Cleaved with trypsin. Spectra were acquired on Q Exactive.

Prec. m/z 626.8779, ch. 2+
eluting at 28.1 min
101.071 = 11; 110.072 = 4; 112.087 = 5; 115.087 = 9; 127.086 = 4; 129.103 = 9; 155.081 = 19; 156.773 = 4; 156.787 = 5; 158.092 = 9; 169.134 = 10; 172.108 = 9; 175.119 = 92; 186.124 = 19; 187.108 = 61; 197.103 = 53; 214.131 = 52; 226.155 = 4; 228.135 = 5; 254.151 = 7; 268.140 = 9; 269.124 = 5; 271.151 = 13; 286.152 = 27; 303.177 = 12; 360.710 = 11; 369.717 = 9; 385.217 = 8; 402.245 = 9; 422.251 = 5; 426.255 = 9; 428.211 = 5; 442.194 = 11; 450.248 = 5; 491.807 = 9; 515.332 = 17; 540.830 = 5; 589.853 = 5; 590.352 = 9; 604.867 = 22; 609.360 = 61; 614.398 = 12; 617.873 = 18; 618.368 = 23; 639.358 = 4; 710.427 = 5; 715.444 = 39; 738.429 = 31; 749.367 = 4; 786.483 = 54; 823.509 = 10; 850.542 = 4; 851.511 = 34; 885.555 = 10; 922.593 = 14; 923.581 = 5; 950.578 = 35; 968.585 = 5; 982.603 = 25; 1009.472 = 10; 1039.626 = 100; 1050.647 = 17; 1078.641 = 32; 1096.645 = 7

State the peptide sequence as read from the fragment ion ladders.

Precursor: m/z 626.8779; charge: 2+; neutral mass: 1251.741 Da.

y series (read from the C-terminus; start 19.018, water plus a proton):
y1 175.119: +156.101 = R
y2 303.177: +128.058 = Q
y3 402.245: +99.068 = V
y4 515.332: +113.087 = L/I
y5 614.398: +99.066 = V
y6 715.444: +101.046 = T
y7 786.483: +71.039 = A
y8 885.555: +99.072 = V
y9 982.603: +97.048 = P
y10 1039.626: +57.023 = G
Mass difference, last y ion to MH+: 213.12 = a gap, perhaps G + R, or N + V

With a proton (1.007) as the starting point, the b ladder from the N-terminus reads:
b2 214.131: +213.124 = a gap, perhaps G + R, or N + V
b3 271.151: +57.020 = G
b? 639.358: +368.207 = a gap that this step does not resolve
b? 738.429: +99.071 = V
b? 851.511: +113.082 = L/I
b? 950.578: +99.067 = V
b? 1078.641: +128.063 = Q
Last b ion to MH+ minus water: 156.10 = R

From these steps alone: [gap 213.124]GPVATVLVQR. L is written for L/I.

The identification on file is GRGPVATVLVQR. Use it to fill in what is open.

Gap 213.124 -> GR (213.123)
Whole peptide: calculated 1251.741 Da, measured 1251.741.

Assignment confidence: almost certain, 99%
Annotated peaks: immonium Q at 101.071; immonium R-NH3 at 112.087; internal GP-CO at 127.086; internal GP at 155.081; y1-NH3 at 158.092; y1 at 175.119; b2-NH3 at 197.103; b2 at 214.131; internal VQ at 228.135; internal GPV at 254.151; b3 at 271.151; y2-NH3 at 286.152; y2 at 303.177; b8-H2O++ at 360.710; b8++ at 369.717; y3-NH3 at 385.217; y3 at 402.245; b9++ at 426.255; b5-NH3 at 450.248; y9++ at 491.807; y4 at 515.332; y11-NH3++ at 589.853; y5 at 614.398; prec-H2O++ at 617.873; prec-NH3++ at 618.368; b7 at 639.358; a8 at 710.427; y6 at 715.444; b8 at 738.429; y7 at 786.483; b9 at 851.511; y8 at 885.555; b10 at 950.578; y9 at 982.603; y10 at 1039.626; a11 at 1050.647; b11 at 1078.641